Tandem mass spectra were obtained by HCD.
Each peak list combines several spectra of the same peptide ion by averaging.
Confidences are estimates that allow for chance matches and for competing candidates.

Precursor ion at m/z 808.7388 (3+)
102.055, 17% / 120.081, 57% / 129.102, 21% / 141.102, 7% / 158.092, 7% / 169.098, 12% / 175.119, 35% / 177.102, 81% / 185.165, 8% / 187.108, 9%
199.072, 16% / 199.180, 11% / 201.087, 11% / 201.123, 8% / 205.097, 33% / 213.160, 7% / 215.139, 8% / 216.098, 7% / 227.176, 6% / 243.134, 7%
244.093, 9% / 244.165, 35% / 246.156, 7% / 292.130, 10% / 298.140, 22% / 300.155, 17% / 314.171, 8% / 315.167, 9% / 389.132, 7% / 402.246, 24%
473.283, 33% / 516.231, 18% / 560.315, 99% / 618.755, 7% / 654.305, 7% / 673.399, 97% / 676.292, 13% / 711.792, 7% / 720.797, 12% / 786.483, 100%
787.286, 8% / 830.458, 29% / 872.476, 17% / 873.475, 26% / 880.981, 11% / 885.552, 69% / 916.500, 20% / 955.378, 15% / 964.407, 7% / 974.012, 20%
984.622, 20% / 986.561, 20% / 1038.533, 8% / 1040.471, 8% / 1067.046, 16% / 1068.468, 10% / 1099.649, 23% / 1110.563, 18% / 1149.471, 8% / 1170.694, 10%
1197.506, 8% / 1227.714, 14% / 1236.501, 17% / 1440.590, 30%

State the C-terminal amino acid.
Arginine (R)

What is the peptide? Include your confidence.
GFSGEDATPALEGADVVLISAGVAR plus a sodium ion in place of a proton (+21.982 Da), site not determined (0.99)

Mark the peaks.
y1 (175.119); y2 (246.156); y4 (402.246); y5 (473.283); y6 (560.315); y7 (673.399); y8 (786.483); y9 (885.552); y10 (984.622); y11 (1099.649); y12 (1170.694); y13 (1227.714); y17^2+ (830.458); y18^2+ (880.981); y19^2+ (916.500); y20^2+ (974.012); y21^2+ (1038.533); y22^2+ (1067.046); y23^2+ (1110.563); b2 (205.097); b3 (292.130); b12 (1197.506); b15 (1440.590); y1-NH3 (158.092); a2 (177.102); internal PA-CO (141.102); internal PA (169.098); internal VL-CO (185.165); internal LI-CO (199.180); internal IS (201.123); internal VL (213.160); internal SAG (216.098); internal LI (227.176); internal GAD (244.093); internal DVV (314.171); internal SAGV (315.167); internal SGED (389.132); imm E (102.055); imm F (120.081)

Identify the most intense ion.
At m/z 786.483: y8, corresponding to the last 8 residues (LISAGVAR), charge 1+.

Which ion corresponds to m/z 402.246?
m/z 402.246 is assigned as y4, that is, the last 4 residues (GVAR), charge 1+.

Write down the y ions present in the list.
y1, y2, y4, y5, y6, y7, y8, y9, y10, y11, y12, y13, y17, y18, y19, y20, y21, y22 and y23.